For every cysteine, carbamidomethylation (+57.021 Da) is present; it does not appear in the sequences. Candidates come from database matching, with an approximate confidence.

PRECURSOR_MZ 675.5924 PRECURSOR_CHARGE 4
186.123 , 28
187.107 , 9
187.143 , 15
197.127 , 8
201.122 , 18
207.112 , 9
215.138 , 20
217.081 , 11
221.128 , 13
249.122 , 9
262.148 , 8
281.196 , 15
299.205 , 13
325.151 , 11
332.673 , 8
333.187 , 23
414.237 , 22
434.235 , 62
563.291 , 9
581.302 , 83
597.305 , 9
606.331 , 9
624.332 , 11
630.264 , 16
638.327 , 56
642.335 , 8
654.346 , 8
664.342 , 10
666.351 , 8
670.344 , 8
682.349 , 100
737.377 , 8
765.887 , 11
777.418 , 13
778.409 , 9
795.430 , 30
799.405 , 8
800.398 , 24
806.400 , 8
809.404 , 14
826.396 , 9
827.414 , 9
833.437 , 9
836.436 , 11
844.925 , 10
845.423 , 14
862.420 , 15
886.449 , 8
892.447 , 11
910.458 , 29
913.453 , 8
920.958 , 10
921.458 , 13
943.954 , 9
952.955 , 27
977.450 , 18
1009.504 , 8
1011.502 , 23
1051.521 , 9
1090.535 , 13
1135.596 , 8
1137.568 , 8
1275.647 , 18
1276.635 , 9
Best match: GKLDGYAM(ox)RAPVPTGSATDLTFTASR
Probability correct: 99%
Alternative assignments: none found
Mods: oxidation on M8 | Matched intensity: 75% | Bond coverage: 15 of 25 | Observed mass: 2698.340 Da | Order not shown by the fragments: G1-K2, G5-V12, P13-T14, S25-R26
Fragment assignments: 186.123 -> b2+; 187.143 -> int LT-CO; 197.127 -> int PV; 215.138 -> int LT; 217.081 -> int TD; 221.128 -> int TF-CO; 249.122 -> int TF; 262.148 -> y2+; 281.196 -> b3-H2O+; 299.205 -> b3+; 332.673 -> y6-H2O++; 333.187 -> y3+; 414.237 -> b4+; 434.235 -> y4+; 563.291 -> y5-H2O+; 581.302 -> y5+; 597.305 -> b18+++; 638.327 -> b12++; 664.342 -> y6-H2O+; 682.349 -> y6+; 737.377 -> b14++; 765.887 -> b15++; 777.418 -> y7-H2O+; 778.409 -> y7-NH3+; 795.430 -> y7+; 800.398 -> b16-H2O++; 809.404 -> b16++; 844.925 -> b17++; 845.423 -> b17++ isotope; 886.449 -> b18-H2O++; 892.447 -> y8-H2O+; 910.458 -> y8+; 943.954 -> b19-H2O++; 952.955 -> b19++; 1009.504 -> b20++; 1011.502 -> y9+; 1051.521 -> b21-NH3++; 1275.647 -> b12+

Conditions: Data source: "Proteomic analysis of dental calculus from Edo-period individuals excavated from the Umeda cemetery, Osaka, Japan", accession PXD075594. Experimental condition: organism: Homo sapiens; material: dental calculus (archaeological). The digest was prepared with trypsin. Instrument: Q Exactive Plus, HCD.